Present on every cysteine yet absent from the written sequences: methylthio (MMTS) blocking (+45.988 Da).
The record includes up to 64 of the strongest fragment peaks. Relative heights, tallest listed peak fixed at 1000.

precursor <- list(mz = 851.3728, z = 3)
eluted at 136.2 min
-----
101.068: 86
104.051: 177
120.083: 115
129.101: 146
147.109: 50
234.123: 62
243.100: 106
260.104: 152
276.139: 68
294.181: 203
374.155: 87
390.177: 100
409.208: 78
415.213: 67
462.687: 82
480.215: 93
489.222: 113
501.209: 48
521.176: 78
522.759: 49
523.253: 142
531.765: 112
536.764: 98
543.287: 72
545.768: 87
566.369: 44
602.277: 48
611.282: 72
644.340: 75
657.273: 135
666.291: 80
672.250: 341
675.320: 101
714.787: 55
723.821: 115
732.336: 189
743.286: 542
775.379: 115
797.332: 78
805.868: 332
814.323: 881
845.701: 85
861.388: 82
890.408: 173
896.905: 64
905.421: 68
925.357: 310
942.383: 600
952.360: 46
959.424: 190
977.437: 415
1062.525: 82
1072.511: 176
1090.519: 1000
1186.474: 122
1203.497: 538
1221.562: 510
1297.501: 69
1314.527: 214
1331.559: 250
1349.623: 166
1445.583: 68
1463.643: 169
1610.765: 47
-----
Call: KTGQQTMDSLMQNFQAACNDFK
Probability: 0.99
PTMs: only the fixed ones | Formula: C105H166N30O36S4 | Error: +0.1 ppm | Share of listed intensity explained: 87% | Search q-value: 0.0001 | Measured neutral mass: 2551.097 Da | Residues whose order the peaks leave open: K1-Q5, F21-K22
Assigned peaks: 1090.519 b10, 814.323 y7, 942.383 y8, 743.286 y6, 1203.497 y10, 1221.562 b11, 977.437 b9, 672.250 y5, 805.868 b14 2+, 925.357 y8-NH3, 1331.559 y11, 1314.527 y11-NH3, 294.181 y2, 959.424 b9-H2O, 732.336 b13 2+, 104.051 imm(M), 1072.511 b10-H2O, 890.408 b8, 1463.643 b13, 1349.623 b12, 523.253 y4, 657.273 y11-H2O 2+, 1186.474 y10-NH3, 723.821 b13-NH3 2+, 120.083 imm(F), 775.379 b7, 489.222 b9 2+, 675.320 b12 2+, 390.177 int(QNF), 536.764 b10-H2O 2+, 480.215 b9-H2O 2+, 545.768 b10 2+, 845.701 prec-NH3 3+, 1062.525 a10, 462.687 y8-H2O 2+, 861.388 b15-NH3 2+, 666.291 y11 2+, 409.208 y3, 644.340 b6, 543.287 b5, 611.282 b11 2+, 905.421 b16 2+, 1445.583 y12-NH3, 896.905 b16-NH3 2+, 602.277 b11-H2O 2+

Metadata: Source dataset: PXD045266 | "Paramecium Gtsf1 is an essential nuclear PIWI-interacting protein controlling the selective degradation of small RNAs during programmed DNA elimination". In terms of species, the sample is from Paramecium triaurelia. The enzyme used for digestion was trypsin. MS instrument: LTQ Orbitrap Elite.